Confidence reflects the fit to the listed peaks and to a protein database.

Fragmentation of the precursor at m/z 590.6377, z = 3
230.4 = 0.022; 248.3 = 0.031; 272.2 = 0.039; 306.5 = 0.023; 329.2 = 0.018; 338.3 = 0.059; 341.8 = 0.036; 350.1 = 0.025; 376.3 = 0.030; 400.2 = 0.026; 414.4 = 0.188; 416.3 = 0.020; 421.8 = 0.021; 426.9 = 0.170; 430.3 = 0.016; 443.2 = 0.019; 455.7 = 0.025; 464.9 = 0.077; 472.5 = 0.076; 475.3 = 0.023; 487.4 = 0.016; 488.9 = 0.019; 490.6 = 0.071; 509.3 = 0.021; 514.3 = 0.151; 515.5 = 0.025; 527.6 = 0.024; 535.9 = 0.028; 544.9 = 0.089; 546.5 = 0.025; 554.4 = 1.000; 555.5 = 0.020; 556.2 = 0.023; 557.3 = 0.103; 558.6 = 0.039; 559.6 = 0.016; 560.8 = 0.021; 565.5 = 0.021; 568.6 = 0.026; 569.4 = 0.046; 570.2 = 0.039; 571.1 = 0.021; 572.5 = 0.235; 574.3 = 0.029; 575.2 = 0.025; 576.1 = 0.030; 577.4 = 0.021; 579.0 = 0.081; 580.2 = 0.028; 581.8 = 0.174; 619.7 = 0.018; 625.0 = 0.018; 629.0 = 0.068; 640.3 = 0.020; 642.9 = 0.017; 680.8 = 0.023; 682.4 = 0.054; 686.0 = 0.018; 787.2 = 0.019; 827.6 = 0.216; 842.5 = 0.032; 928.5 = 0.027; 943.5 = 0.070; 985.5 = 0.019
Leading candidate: [TMT6plex]-GAGVPAC[Carbamidomethyl]TPC[Carbamidomethyl]K[Acetyl]QPR
P(correct): 99%
Not ruled out: none
Mods: a TMT 6/10/11-plex tag on the N-terminus, carbamidomethylation on C7, carbamidomethylation on C10 and acetylation on K11; Chemical formula: C71[13C]4H125N22[15N]O22S2; Precursor mass error: -0.2 ppm; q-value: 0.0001; Species: Homo sapiens; Residues the ladder does not order: G1-V4, P5-A6, P9-K11, P13-R14
Fragment assignments: [(272.2, "y2 +PR"), (400.2, "y3 +Q"), (827.6, "y6 +PC[Carbamidomethyl]K[Acetyl]"), (414.4, "y6++"), (928.5, "y7 +T"), (464.9, "y7++"), (544.9, "y8++ +C[Carbamidomethyl]"), (629.0, "y10++ +PA"), (514.3, "b4"), (682.4, "b6 +PA"), (842.5, "b7 +C[Carbamidomethyl]"), (421.8, "b7++"), (943.5, "b8 +T"), (515.5, "b4 isotope")]

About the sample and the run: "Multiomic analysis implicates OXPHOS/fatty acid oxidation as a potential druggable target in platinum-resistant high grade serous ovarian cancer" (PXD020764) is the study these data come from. Taxonomy: Homo sapiens. Recorded for this sample: material: cells; health: high grade serous ovarian cancer; extract: acetyl-lysine peptide enrichment (acetylome); multiplexed conditions: cell line pairs (platinum-sensitive and resistant), carboplatin 8 h, 24 h or vehicle, plus bridge channel. The enzyme used for digestion was trypsin. The instrument in this experiment was Orbitrap Fusion; ions were fragmented by CID. The fragment scans are low resolution (about ±0.5 m/z).